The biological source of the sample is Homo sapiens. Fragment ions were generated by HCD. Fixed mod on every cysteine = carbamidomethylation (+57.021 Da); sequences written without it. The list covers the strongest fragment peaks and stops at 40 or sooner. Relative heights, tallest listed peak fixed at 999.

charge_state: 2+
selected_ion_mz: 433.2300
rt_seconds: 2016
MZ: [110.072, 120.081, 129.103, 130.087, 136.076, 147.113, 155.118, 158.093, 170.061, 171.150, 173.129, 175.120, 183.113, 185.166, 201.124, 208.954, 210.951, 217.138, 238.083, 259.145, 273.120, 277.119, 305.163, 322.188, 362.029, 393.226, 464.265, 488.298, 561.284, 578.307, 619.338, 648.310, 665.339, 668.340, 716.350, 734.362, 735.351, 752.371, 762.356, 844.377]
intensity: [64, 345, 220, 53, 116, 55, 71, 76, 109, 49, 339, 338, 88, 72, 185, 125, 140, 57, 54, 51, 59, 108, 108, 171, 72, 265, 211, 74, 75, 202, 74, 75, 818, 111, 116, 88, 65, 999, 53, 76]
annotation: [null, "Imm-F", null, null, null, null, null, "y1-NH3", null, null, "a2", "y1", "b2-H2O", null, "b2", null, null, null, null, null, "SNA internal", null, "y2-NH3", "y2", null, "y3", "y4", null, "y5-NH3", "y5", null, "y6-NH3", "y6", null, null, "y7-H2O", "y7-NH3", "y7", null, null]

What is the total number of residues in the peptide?
Peptide length = 8 residues.

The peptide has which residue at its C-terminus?
Arginine, i.e. R.

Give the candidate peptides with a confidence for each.
ISSNAAFR
How sure: 99%

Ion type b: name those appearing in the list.
b2.

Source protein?
Rho guanine nucleotide exchange factor 16 (ARHGEF16, Q5VV41), residues 392 to 399.